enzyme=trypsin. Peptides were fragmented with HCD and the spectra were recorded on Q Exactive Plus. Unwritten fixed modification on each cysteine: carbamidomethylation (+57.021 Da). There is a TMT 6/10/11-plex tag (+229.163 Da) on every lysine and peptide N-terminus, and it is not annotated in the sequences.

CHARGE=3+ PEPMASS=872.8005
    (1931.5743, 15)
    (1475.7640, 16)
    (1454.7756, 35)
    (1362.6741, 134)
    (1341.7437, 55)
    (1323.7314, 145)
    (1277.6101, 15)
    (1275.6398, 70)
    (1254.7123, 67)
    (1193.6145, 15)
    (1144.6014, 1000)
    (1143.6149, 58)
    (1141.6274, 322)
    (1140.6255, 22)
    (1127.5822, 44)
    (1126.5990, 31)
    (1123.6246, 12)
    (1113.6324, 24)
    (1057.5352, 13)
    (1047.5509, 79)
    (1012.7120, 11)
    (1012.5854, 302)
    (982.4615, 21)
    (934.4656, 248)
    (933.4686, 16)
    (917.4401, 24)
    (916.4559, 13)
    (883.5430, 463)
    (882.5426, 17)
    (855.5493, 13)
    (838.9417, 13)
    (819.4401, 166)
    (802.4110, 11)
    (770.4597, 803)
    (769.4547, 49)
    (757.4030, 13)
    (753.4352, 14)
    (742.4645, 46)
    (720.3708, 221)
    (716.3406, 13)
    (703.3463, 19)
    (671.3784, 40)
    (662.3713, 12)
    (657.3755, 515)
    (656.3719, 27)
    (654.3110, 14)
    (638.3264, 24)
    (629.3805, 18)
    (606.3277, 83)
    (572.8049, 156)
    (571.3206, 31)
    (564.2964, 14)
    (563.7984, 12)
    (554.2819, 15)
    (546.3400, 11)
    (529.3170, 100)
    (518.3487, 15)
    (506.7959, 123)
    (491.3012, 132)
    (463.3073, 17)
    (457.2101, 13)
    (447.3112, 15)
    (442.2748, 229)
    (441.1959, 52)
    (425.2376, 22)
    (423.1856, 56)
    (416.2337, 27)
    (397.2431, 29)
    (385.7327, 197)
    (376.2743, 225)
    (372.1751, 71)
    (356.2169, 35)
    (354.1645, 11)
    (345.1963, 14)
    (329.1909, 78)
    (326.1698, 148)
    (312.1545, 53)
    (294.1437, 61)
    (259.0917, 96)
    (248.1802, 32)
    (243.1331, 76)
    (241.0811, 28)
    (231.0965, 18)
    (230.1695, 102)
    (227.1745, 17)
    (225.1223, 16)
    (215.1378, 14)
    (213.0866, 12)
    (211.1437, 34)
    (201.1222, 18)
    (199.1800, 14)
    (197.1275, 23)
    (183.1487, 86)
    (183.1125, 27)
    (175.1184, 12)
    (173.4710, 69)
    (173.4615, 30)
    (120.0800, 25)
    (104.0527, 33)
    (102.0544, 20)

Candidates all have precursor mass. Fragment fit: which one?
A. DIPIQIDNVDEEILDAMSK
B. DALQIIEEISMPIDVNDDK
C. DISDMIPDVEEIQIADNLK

DALQIIEEISMPIDVNDDK, labeled B.

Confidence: 99%
Fragment ions: y8 = 1144.6014; b5 = 770.4597; b4 = 657.3755; b6 = 883.5430; b8 = 1141.6274; b7 = 1012.5854; y6 = 934.4656; y1 = 376.2743; y4 = 720.3708; y5 = 819.4401; y8++ = 572.8049; internal PID = 326.1698; b10-H2O = 1323.7314; y10 = 1362.6741; y2 = 491.3012; intact tag = 230.1695; b3 = 529.3170; internal EE = 259.0917; internal PI-CO = 183.1487; y3 = 606.3277; y7 = 1047.5509; internal IE = 243.1331; internal IEE = 372.1751; y9 = 1275.6398; b9 = 1254.7123; b10 = 1341.7437; a5 = 742.4645; y8-NH3 = 1127.5822; internal IIE = 356.2169; b11-H2O = 1454.7756; internal PI = 211.1437; immonium M = 104.0527; y8-H2O = 1126.5990; internal EE-H2O = 241.0811; b2 = 416.2337; internal IS-H2O = 183.1125; y6-NH3 = 917.4401; y9++ = 638.3264; a8 = 1113.6324; internal PIDV = 425.2376; immonium E = 102.0544; y4-NH3 = 703.3463; internal IS = 201.1222; a4 = 629.3805; internal EE-CO = 231.0965; internal II = 227.1745; y11 = 1475.7640; internal IE-H2O = 225.1223; internal PIDVND = 654.3110; b1 = 345.1963; y8-NH3++ = 564.2964; b5-NH3 = 753.4352; internal IE-CO = 215.1378; internal II-CO = 199.1800; y6-H2O = 916.4559; internal MPID = 457.2101; a6 = 855.5493; y8-H2O++ = 563.7984; b8-H2O = 1123.6246; y5-NH3 = 802.4110; internal IEE-H2O = 354.1645